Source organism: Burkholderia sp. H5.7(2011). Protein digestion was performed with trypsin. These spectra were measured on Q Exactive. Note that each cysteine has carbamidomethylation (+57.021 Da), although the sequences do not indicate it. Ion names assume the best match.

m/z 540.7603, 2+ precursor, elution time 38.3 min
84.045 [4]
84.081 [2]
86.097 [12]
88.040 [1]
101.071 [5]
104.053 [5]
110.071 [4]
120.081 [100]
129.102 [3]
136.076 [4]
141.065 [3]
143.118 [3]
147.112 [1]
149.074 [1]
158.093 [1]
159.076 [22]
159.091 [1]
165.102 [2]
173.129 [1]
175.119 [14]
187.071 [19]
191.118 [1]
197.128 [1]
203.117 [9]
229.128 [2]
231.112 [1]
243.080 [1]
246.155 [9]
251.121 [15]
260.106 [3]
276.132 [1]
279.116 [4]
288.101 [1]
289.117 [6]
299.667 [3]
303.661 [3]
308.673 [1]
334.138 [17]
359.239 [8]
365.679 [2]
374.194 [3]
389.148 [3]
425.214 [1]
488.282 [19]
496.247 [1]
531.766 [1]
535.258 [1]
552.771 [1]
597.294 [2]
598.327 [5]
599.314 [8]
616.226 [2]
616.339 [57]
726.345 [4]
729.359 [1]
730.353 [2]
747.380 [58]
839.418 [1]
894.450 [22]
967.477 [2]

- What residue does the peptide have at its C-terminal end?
  The residue is arginine (R).

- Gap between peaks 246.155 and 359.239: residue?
  Gap 113.084: leucine or isoleucine (L/I), residue mass 113.084.

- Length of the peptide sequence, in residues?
  Peptide length = 9 residues.

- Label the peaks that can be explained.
  175.119,y1 +R
246.155,y2 +A
359.239,y3 +I
488.282,y4 +E
616.339,y5 +Q
308.673,y5^2
747.380,y6 +M
374.194,y6^2
894.450,y7 +F
187.071,b2 +DA
334.138,b3 +F
158.093,y1-17
229.128,y2-17
598.327,y5-18
599.314,y5-17
299.667,y5-18^2
730.353,y6-17
365.679,y6-17^2
88.040,a1
159.076,a2
251.121,int. FM-28
260.106,int. MQ
279.116,int. FM
389.148,int. MQE
84.045,E-18 immonium
86.097,L/I immonium
101.071,Q immonium
104.053,M immonium
120.081,F immonium

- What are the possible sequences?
  DAFMQEIAR (0.99)
Looks chimeric with: FQIEHQIETAYSR (3+, m/z 541.27): b2 276.132, y3 425.214, y4 496.247, y5 597.294, y6 726.345, y7 839.418, y8 967.477